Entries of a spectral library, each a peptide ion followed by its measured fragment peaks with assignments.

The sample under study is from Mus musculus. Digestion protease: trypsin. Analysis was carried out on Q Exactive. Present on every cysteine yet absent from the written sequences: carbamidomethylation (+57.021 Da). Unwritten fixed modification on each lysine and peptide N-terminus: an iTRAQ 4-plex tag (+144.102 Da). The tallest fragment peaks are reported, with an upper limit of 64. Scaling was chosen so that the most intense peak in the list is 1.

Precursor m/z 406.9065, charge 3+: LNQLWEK
[
101.071;0.042 <imm(Q)>,
102.055;0.019 <imm(E)>,
110.071;0.040,
120.081;0.062,
130.065;0.159,
132.081;0.101,
136.076;0.099,
141.102;0.021,
142.065;0.021,
145.108;0.413 <intact tag>,
159.092;1.000 <imm(W)>,
169.076;0.032,
170.060;0.187,
175.119;0.057,
176.082;0.019,
187.087;0.088,
197.129;0.026,
201.627;0.027 <y2-H2O^2>,
205.630;0.030,
215.103;0.051,
216.102;0.053,
216.146;0.019,
216.182;0.073,
217.108;0.038,
226.082;0.031,
228.141;0.022,
228.182;0.046,
230.198;0.090 <a1>,
242.138;0.021,
244.178;0.101,
246.193;0.065,
253.166;0.020,
258.193;0.233 <b1>,
260.136;0.020,
274.187;0.017 <y1-NH3>,
275.220;0.022,
276.169;0.031,
290.212;0.019,
291.215;0.887 <y1>,
295.159;0.051 <y3-NH3^2>,
299.102;0.018,
301.199;0.024,
331.189;0.034,
344.242;0.028 <a2>,
372.236;0.328 <b2>,
388.231;0.034,
388.263;0.019,
389.263;0.711,
402.247;0.446 <y2-H2O>,
404.299;0.028,
420.257;0.572 <y2>,
441.259;0.021,
472.300;0.321 <a3>,
475.264;0.021,
483.268;0.109 <b3-NH3>,
499.291;0.025,
500.295;0.783 <b3>,
505.292;0.017,
544.358;0.029,
568.357;0.057,
585.384;0.046 <a4>,
589.310;0.040 <y3-NH3>,
606.337;0.268 <y3>,
613.379;0.073 <b4>
]
Match confidence: 99%